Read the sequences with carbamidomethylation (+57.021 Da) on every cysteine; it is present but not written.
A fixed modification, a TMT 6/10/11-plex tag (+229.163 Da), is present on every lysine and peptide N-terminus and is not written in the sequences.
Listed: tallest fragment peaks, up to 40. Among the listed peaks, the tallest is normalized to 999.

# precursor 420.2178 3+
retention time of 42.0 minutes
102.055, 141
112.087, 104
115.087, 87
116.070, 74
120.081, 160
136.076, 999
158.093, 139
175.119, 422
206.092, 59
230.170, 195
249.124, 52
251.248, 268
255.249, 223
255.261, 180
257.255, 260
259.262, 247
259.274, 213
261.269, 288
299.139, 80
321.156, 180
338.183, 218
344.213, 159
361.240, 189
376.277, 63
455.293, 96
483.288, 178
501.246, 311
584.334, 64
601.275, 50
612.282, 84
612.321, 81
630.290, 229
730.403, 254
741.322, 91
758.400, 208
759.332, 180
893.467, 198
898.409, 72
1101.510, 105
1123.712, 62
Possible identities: {"NREEYYR": "secure"}
Modified residues: only the fixed ones; Elemental formula: C52[13C]4H84N15[15N]O17; Monoisotopic mass: 1257.6305 Da; Precursor mass error: +0.9 ppm; Matched intensity: 57%; Precursor neutral mass: 1257.632 Da
Labelled peaks:
175.119 y(1)
338.183 y(2)
501.246 y(3)
630.290 y(4)
759.332 y(5)
344.213 b(1)
758.400 b(4)
158.093 y(1)-NH3
321.156 y(2)-NH3
612.282 y(4)-H2O
741.322 y(5)-H2O
898.409 y(6)-NH3
483.288 b(2)-NH3
730.403 a(4)
102.055 immonium E
112.087 immonium R-NH3
136.076 immonium Y
230.170 intact tag

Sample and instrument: Origin (species): Mytilus galloprovincialis. Experimental condition: material: oocytes; multiplexed conditions: seawater control, DMSO 1.5 M, ethylene glycol 1.5 M, each cryoprotectant with flash freezing or monitored slow freezing; fraction: 2. Proteins were digested with trypsin. MS instrument: LTQ Orbitrap Elite.